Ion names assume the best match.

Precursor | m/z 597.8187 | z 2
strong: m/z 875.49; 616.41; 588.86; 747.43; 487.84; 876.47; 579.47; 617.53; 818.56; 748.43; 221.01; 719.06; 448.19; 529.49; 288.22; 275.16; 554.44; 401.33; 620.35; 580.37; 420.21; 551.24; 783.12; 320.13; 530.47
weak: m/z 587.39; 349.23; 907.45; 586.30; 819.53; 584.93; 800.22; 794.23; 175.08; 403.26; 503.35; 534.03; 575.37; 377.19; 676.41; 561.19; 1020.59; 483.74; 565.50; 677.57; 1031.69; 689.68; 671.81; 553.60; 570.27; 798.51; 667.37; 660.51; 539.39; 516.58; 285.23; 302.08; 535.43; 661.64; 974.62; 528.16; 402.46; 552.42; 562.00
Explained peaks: 175.08 (y1) | 221.01 (b2) | 288.22 (y2) | 302.08 (b3-H2O) | 320.13 (b3) | 349.23 (a4) | 377.19 (b4) | 401.33 (y3) | 402.46 (y3 isotope) | 420.21 (a5) | 448.19 (b5) | 487.84 (y9^2+) | 516.58 (y10^2+) | 529.49 (y4) | 551.24 (a6) | 561.19 (b6-H2O) | 579.47 (b6) | 588.86 (parent-H2O^2+) | 616.41 (y5) | 617.53 (y5 isotope) | 747.43 (y6) | 748.43 (y6 isotope) | 794.23 (b8) | 818.56 (y7) | 819.53 (y7 isotope) | 875.49 (y8) | 876.47 (y8 isotope) | 907.45 (b9) | 974.62 (y9) | 1020.59 (b10) | 1031.69 (y10)
Sequence: YGVGAMSQLLR
Confidence in the match: 0.99
Modifications: none
Formula: C52H87N15O15S
Matched intensity: 71%
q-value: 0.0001
Protein match: Uncharacterized protein (Tb10.70.3940, Q38BP8)
Protein positions: 910-920
Taxon: Trypanosoma brucei

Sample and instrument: Sample organism: Trypanosoma brucei brucei TREU927. The sample: strain: TREU927; material: affinity-purified mitoribosomal small subunit assembly intermediate. The proteins were cleaved with trypsin. Instrument used: LTQ Orbitrap Elite. Fragment m/z values are accurate only to about 0.5.